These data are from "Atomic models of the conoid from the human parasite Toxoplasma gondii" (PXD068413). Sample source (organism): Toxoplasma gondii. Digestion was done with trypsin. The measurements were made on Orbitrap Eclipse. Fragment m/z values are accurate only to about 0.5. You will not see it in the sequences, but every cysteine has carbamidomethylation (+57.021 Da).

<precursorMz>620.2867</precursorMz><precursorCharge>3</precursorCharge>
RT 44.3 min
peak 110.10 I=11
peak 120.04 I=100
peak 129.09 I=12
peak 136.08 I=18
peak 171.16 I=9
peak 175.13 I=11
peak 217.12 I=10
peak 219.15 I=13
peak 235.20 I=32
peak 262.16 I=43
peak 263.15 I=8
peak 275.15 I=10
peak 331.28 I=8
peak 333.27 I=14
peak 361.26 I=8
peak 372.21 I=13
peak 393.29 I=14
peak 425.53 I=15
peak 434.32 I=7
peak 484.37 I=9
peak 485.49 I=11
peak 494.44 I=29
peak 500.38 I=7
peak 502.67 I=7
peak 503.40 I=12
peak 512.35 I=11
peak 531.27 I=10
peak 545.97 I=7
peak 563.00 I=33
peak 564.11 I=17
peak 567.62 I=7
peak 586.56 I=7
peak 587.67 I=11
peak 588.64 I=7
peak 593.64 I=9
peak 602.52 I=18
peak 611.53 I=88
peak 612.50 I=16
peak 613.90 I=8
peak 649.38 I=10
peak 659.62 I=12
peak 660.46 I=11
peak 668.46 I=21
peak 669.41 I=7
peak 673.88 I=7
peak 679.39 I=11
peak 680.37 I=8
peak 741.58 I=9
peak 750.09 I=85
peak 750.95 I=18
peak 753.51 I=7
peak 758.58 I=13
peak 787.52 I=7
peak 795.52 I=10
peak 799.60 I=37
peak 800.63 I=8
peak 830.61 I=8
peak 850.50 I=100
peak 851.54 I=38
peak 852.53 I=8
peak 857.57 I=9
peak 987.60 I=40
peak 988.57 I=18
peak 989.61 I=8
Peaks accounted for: 175.13 [y1+] | 393.29 [y3+] | 753.51 [y6+] | 850.50 [y7+] | 987.60 [y8+] | 494.44 [y8++] | 563.00 [y9++] | 611.53 [y10++] | 668.46 [y11++] | 750.09 [y12++] | 500.38 [y12+++] | 799.60 [y13++] | 262.16 [b3+] | 361.26 [b4+] | 333.27 [a4+] | 110.10 [imm H] | 120.04 [imm F] | 136.08 [imm Y] | 851.54 [y7+ M+1] | 988.57 [y8+ M+1]
Hits:
  GGFVYNPHHPNMDFAR (prob. 0.99)
Modifications: none; Calculated monoisotopic mass: 1857.8369 Da; Precursor error: +0.7 ppm; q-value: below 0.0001; Source protein: Inner membrane complex protein 24 (TGME49_258470, A0A125YLP9); Position in protein: 187-202; Measured neutral mass: 1857.838 Da; Stretches of unproven order: G1-F3, N11-D13, F14-A15